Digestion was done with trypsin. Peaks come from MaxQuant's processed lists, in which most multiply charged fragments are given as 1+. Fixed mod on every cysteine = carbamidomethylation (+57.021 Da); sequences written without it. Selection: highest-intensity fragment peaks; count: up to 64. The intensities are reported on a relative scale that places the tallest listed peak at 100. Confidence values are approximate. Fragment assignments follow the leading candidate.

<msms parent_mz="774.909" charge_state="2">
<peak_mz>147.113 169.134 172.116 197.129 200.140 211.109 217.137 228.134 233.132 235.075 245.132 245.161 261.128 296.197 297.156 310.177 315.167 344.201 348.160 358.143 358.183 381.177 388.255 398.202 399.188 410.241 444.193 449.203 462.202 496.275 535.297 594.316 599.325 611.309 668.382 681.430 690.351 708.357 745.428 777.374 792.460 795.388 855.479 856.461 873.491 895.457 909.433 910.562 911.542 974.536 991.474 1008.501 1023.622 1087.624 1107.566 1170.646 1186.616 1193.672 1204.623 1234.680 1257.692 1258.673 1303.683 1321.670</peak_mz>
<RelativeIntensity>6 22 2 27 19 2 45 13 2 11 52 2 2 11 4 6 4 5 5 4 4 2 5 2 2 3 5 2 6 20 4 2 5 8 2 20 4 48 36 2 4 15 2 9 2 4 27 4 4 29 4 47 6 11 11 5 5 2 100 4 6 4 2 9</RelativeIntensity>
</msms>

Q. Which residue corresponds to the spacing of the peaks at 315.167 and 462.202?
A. Gap 147.035: methionine (M) with oxidation, residue mass 147.035.

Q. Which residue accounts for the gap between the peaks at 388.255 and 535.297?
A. Measured gap 147.042 versus residue mass 147.035: a match to methionine (M) with oxidation.

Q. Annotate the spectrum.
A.
- 147.113: y1 +K
- 388.255: y3 +LQ
- 535.297: y4 +M[Oxidation]
- 745.428: y6 +PL
- 873.491: y7 +Q
- 974.536: y8 +T
- 1087.624: y9 +I
- 228.134: b2 +NL
- 315.167: b3 +S
- 462.202: b4 +M[Oxidation]
- 681.430: y6-CH4SO
- 856.461: y7-NH3
- 1023.622: y9-CH4SO
- 1257.692: y11-CH4SO
- 1303.683: y11-H2O
- 211.109: b2-NH3
- 297.156: b3-H2O
- 398.202: b4-CH4SO
- 444.193: b4-H2O
- 200.140: a2
- 348.160: internal-LSM[Oxidation]
- 449.203: internal-SM[Oxidation]IT
- 599.325: internal-PLM[Oxidation]LQ

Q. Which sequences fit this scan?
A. {"NLSM[Oxidation]ITQPLM[Oxidation]LQK": "high"}

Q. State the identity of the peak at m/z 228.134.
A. For m/z 228.134, the assignment is b2: the first 2 residues (NL), charge 1+.

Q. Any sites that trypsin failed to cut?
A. Zero missed sites.